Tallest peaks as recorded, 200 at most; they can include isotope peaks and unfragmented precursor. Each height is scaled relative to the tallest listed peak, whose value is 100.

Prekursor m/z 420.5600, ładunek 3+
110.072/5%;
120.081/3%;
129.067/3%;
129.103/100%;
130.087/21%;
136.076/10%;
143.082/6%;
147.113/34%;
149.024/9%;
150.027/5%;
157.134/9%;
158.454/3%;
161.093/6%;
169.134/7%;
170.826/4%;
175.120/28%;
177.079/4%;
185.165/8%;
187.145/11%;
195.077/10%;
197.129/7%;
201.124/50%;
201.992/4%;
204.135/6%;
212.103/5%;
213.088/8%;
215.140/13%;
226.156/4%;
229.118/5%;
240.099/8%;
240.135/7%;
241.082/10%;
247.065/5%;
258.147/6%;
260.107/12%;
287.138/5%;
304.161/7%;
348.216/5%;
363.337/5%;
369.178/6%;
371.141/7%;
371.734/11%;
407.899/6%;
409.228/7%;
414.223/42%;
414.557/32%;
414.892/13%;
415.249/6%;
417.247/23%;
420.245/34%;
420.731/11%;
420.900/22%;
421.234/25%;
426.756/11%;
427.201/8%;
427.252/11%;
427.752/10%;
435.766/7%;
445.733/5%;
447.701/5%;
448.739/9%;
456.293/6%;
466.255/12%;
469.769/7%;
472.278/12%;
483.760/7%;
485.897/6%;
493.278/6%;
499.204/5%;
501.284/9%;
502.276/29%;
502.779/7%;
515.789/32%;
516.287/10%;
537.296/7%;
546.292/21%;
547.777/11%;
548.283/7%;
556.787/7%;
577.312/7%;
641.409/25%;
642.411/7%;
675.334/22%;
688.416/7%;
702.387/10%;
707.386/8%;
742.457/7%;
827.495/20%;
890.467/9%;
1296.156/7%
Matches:
1. (+43.01)-GRLSKEEIER, probability 99%
Modified residues: carbamylation on the N-terminus
Molecular formula: C51H90N18O19
Theoretical neutral mass: 1258.6630 Da
Precursor error: -3.8 ppm
Explained intensity: 15%
Peak annotations: 175.120 y1, 304.161 y2, 417.247 y3, 546.292 y4, 675.334 y5, 890.467 y7, 445.733 y7^2, 502.276 y8^2, 287.138 y2-NH3, 493.278 y8-H2O^2, 502.779 y8^2+i

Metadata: Source species: Homo sapiens. Proteins were cut into peptides with trypsin. Fragmentation mode: HCD.